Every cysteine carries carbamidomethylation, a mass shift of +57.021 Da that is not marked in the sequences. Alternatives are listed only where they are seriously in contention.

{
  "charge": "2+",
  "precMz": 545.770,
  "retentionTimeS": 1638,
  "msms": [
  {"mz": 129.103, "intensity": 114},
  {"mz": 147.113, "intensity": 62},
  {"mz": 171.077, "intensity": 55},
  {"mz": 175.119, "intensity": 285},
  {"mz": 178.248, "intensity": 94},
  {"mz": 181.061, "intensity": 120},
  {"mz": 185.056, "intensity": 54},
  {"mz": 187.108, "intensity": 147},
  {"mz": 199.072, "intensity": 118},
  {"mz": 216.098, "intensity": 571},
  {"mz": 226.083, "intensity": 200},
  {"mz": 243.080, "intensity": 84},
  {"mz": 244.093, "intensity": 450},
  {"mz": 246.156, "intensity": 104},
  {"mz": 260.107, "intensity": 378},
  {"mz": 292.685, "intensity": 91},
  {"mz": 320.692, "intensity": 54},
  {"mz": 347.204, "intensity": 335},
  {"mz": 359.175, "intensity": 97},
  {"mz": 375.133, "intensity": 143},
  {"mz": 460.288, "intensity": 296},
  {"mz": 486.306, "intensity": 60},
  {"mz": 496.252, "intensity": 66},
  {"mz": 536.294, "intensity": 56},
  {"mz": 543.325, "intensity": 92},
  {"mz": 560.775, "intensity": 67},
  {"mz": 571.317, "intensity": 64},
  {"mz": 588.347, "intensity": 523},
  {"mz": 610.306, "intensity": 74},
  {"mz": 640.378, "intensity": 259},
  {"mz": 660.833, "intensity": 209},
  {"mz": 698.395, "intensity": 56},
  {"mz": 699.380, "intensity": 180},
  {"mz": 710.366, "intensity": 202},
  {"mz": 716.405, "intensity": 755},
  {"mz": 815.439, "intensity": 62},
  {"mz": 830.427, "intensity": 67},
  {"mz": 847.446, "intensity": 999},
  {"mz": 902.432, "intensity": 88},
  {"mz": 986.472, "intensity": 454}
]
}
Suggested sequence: NEMQQITAR (prob. 0.99)
PTMs: none; Theoretical neutral mass: 1089.5237 Da; Backbone bonds with an ion: 7 of 8; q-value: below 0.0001; Observed mass: 1089.525 Da
Interpreted peaks: y1 (175.12), y2 (246.16), y3 (347.20), y4 (460.29), y5 (588.35), y6 (716.41), y7 (847.45), b2 (244.09), b3 (375.13), y5-17 (571.32), y6-18 (698.40), y6-17 (699.38), y7-17 (830.43), b2-18 (226.08), a2 (216.10), int. MQ (260.11)

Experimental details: Source organism: Moorella thermoacetica ATCC 39073. The sample: strain: ATCC 39073. Proteolysis was carried out with trypsin. Spectra from Orbitrap Fusion Lumos, fragmentation method HCD.